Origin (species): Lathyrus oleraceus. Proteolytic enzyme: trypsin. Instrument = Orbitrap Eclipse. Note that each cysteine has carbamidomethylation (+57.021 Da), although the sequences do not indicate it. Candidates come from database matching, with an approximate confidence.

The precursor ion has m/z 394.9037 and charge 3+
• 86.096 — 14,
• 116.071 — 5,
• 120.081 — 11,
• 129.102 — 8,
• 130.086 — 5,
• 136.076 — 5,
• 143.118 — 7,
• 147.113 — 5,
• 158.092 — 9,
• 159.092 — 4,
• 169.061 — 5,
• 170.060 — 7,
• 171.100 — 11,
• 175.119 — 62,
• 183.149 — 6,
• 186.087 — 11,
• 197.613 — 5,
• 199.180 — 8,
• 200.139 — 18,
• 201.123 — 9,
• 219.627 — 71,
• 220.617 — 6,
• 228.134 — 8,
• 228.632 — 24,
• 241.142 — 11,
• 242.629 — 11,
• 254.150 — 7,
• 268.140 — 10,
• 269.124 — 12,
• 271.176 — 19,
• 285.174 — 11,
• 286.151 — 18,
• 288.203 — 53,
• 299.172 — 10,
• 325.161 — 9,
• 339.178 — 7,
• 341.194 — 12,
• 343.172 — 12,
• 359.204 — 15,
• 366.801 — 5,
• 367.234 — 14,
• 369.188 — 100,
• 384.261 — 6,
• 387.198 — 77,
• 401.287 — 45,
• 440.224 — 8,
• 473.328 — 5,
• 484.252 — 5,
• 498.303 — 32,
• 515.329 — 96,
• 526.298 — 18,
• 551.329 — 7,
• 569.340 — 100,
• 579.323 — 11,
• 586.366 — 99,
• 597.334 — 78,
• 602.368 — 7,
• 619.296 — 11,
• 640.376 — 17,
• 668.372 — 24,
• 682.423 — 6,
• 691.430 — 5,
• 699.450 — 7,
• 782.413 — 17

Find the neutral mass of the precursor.
Result 1181.689 Da; calc: (m/z − 1.00728) × 3.

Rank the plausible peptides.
{"ERTPLANLIR": "99%"}

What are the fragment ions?
imm. L/I	86.096
y1-17	158.092
y1	175.119
internal-AN	186.087
internal-NL-28	200.139
internal-NL	228.134
b4^2	242.629
b2-18	268.140
b2-17	269.124
y2-17	271.176
y5-17^2	285.174
b2	286.151
y2	288.203
b5^2	299.172
a3	359.204
b3-18	369.188
y3-17	384.261
b3	387.198
y3	401.287
b4	484.252
y4-17	498.303
y4	515.329
y5-17	569.340
b5-18	579.323
y5	586.366
b5	597.334
a6	640.376
b6	668.372
y6-17	682.423
y6	699.450
b7	782.413

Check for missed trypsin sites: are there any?
The enzyme failed to cut after R2, giving a count of 1.

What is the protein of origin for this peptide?
Photosystem I P700 chlorophyll a apoprotein A2 (psaB, P05311, Pisum sativum), residues 683 to 692; it is shared, with other genes numbering 3.

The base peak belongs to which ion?
The m/z 569.340 peak is y5-17, meaning the last 5 residues (ANLIR), charge 1+ after loss of ammonia.